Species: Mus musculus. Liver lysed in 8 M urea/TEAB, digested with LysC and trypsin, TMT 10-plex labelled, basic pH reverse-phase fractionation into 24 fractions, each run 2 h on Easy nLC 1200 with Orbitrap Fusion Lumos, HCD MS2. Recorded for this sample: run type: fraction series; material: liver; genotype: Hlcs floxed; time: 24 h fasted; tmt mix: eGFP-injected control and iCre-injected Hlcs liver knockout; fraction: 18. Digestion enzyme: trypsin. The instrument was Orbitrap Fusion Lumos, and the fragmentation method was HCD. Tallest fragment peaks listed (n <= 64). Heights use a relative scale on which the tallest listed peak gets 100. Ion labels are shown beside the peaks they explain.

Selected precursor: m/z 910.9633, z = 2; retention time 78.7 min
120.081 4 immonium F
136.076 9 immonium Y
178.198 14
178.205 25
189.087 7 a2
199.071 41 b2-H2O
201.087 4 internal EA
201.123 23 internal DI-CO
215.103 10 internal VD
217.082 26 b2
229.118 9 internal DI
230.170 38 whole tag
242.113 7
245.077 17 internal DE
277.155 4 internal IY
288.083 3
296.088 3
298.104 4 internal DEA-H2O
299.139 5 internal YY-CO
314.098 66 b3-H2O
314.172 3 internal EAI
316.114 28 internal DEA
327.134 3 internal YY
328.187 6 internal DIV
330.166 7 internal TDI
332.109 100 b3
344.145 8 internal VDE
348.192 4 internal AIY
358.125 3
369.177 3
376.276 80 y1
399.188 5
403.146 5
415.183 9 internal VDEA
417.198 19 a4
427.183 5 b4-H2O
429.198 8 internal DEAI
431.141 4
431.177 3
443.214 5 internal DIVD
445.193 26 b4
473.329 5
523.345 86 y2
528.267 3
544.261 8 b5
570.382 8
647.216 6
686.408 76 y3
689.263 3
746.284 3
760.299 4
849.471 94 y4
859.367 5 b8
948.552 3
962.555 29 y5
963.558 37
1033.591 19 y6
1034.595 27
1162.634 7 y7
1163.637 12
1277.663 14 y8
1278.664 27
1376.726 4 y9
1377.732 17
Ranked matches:
* DTDIVDEAIYYFK[TMT6plex] (confident, 99%)
Modified residues: a TMT 6/10/11-plex tag on K13
Error: +2.1 ppm
Bonds covered: 11 of 12
Measured neutral mass: 1819.912 Da
Order not shown by the fragments: D1-T2